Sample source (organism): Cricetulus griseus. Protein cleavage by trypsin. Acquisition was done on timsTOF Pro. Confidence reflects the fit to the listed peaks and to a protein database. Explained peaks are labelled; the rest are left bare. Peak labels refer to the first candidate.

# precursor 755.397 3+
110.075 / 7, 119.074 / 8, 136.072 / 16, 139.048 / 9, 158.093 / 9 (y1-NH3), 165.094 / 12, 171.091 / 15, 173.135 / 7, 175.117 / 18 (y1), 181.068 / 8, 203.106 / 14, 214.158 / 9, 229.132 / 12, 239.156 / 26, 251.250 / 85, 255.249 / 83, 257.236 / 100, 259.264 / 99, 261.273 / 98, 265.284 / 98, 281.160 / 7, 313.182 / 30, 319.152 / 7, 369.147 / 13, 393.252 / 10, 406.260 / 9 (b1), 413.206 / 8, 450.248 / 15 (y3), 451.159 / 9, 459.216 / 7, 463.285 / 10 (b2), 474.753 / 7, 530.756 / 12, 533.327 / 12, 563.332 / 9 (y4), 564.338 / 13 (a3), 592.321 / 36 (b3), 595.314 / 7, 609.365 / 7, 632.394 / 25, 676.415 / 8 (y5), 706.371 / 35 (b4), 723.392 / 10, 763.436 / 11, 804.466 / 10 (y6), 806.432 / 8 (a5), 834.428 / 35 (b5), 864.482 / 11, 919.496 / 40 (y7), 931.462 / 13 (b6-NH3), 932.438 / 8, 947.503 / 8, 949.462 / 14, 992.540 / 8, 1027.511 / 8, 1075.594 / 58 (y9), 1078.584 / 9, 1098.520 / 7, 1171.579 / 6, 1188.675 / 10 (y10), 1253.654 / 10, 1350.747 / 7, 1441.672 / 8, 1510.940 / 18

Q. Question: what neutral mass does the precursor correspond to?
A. (m/z − 1.00728) × 3 = 2263.169 Da.

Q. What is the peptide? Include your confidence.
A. [TMTpro]-TGENQNQLGVDQIIFQR [90%]

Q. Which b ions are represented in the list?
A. b1, b2, b3, b4 and b5.

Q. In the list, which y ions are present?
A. y1, y3, y4, y5, y6, y7, y9 and y10.